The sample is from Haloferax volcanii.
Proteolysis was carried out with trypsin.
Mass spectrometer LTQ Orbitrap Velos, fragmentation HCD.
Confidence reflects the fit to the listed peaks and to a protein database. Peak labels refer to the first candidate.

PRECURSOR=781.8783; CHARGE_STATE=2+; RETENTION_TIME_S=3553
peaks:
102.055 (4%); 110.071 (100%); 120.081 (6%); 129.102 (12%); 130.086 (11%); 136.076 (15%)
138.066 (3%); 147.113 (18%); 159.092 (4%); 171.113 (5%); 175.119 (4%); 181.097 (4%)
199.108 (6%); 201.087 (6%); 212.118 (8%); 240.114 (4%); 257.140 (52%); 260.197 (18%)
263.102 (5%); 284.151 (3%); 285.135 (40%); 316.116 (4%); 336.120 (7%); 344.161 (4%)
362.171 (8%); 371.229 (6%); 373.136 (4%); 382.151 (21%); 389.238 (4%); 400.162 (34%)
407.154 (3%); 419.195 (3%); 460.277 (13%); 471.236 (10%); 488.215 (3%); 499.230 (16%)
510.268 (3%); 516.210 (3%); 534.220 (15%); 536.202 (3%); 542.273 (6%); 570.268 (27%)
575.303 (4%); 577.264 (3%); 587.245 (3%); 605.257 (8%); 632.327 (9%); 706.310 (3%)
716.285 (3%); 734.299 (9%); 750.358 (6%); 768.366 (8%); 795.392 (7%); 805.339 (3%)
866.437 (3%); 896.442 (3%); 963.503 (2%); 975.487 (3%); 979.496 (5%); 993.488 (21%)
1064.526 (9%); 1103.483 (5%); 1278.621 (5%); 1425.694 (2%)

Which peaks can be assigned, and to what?
102.055: imm(E), 110.071: imm(H), 120.081: imm(F), 129.102: y1-H2O, 130.086: y1-NH3, 136.076: imm(Y), 147.113: y1, 171.113: internal-VA, 181.097: internal-PT-H2O, 199.108: internal-PT, 201.087: internal-AE, 257.140: a2, 260.197: y2, 263.102: internal-FD, 285.135: b2, 316.116: internal-DAE, 336.120: internal-YGD, 362.171: internal-FDV, 371.229: y3-H2O, 373.136: internal-GDAE, 382.151: b3-H2O, 389.238: y3, 400.162: b3, 407.154: internal-YGDA, 419.195: internal-PTYG, 460.277: y4, 471.236: a4, 499.230: b4, 534.220: internal-PTYGD, 542.273: a5, 570.268: b5, 575.303: y5, 605.257: internal-PTYGDA, 632.327: y6, 750.358: b7-H2O, 768.366: b7, 795.392: y7, 896.442: y8, 975.487: y9-H2O, 993.488: y9, 1064.526: y10, 1103.483: b10, 1278.621: y12, 1425.694: y13

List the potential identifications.
HFDVAPTYGDAELK, secure

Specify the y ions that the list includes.
y1, y2, y3, y4, y5, y6, y7, y8, y9, y10, y12 and y13.

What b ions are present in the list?
b2, b3, b4, b5, b7 and b10.

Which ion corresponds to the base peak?
That peak, m/z 110.071, is imm(H): the immonium ion of histidine.